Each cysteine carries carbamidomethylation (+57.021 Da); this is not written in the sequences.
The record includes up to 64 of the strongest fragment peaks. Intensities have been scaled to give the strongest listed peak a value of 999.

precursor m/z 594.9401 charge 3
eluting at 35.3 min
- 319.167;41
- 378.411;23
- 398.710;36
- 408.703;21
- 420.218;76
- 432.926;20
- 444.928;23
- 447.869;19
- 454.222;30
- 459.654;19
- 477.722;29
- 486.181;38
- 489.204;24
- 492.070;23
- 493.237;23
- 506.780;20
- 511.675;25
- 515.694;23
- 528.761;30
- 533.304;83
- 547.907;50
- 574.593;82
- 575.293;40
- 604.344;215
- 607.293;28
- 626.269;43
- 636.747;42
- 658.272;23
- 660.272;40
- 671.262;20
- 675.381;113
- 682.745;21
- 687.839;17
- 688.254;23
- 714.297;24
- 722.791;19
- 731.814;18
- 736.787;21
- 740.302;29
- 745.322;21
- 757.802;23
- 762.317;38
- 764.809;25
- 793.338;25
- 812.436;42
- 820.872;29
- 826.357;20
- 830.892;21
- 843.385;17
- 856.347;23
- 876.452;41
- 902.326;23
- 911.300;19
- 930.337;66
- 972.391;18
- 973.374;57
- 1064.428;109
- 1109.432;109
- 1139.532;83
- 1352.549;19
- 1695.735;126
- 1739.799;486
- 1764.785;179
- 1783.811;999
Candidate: VVNLFTEDHAALTGSR, carrying an iron(III) ion in place of three protons (+52.911 Da) at an undetermined site (good)
Precursor neutral mass: 1781.798 Da
Annotated peaks:
| m/z | ion |
|---|---|
| 319.167 | y3 |
| 420.218 | y4 |
| 533.304 | y5 |
| 604.344 | y6 |
| 675.381 | y7 |
| 812.436 | y8 |
| 856.347 | b7 |
| 1109.432 | y10 |

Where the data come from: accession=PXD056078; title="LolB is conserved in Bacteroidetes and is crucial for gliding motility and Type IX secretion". This one is from Flavobacterium johnsoniae. Digestion: trypsin. MS/MS acquired on timsTOF Pro.